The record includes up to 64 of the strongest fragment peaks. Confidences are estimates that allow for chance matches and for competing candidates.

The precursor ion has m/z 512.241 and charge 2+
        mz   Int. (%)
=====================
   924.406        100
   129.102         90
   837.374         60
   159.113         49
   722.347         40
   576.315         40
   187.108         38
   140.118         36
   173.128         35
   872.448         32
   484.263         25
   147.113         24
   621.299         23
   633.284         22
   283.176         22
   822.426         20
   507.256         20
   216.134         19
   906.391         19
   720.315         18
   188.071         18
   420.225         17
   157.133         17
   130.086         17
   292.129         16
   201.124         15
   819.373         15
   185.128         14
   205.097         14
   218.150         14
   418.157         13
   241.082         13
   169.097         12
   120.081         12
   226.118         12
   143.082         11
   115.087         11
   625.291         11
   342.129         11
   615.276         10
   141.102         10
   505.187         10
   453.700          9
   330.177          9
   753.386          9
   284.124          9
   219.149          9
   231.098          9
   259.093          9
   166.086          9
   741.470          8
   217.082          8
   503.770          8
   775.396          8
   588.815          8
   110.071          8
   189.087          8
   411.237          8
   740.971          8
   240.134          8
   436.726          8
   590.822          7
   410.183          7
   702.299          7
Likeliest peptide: VSDTNSKSW (99%)
Mods: none | Chemical formula: C43H66N12O17 | Calculated mass: 1022.4669 Da | Protein's organism: Homo sapiens | Measured neutral mass: 1022.467 Da | Residues whose order the peaks leave open: none
Peak assignments: 924.406 y8 | 837.374 y7 | 159.113 a2 | 722.347 y6 | 187.108 b2 | 621.299 y5 | 507.256 y4 | 906.391 y8-H2O | 420.225 y3 | 292.129 y2 | 205.097 y1 | 418.157 internal SDTN | 169.097 b2-H2O | 453.700 y8-H2O++ | 330.177 internal NSK | 284.124 b3-H2O | 410.183 y7-H2O++

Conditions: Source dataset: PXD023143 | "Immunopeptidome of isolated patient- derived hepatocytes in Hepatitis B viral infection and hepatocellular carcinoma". The sample analysed here came from Homo sapiens. Sample details: extract: HLA-I bound peptides (immunoprecipitation). These peptides were analyzed without prior protease digestion. Mass spectrometer Orbitrap Fusion Lumos, fragmentation HCD.